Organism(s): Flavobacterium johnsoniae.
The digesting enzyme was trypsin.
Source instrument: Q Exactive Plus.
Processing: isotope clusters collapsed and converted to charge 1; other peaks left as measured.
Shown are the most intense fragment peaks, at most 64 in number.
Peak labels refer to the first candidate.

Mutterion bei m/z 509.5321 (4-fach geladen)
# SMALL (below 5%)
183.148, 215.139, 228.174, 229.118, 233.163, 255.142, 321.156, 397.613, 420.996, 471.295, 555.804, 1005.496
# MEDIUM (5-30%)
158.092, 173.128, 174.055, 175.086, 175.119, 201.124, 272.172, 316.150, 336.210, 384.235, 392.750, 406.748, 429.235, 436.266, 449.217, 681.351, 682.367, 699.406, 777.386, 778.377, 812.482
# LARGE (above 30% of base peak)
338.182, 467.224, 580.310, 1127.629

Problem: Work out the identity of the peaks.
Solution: y1 +R (175.12) | y2 +Y (338.18) | y3 +E (467.22) | y4 +L (580.31) | y5 +T (681.35) | b2 +KV (228.17) | b4 +DK (471.30) | b6 +DI (699.41) | b7 +L (812.48) | b7^2 (406.75) | b10 +SLD (1127.63) | y1-17 (158.09) | y2-17 (321.16) | y3-18 (449.22) | y6-18 (777.39) | y6-17 (778.38) | y8-18 (1005.50) | b10-17^2 (555.80) | LS-28 internal (173.13) | LS internal (201.12) | TL internal (215.14) | DI internal (229.12) | SLD internal (316.15) | DILS internal (429.24)

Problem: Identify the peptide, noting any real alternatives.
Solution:
  KVDKDILSLDLNTLEYR - 99%

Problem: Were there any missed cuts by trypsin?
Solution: Cleavage was missed after K1 and K4, for a total of 2.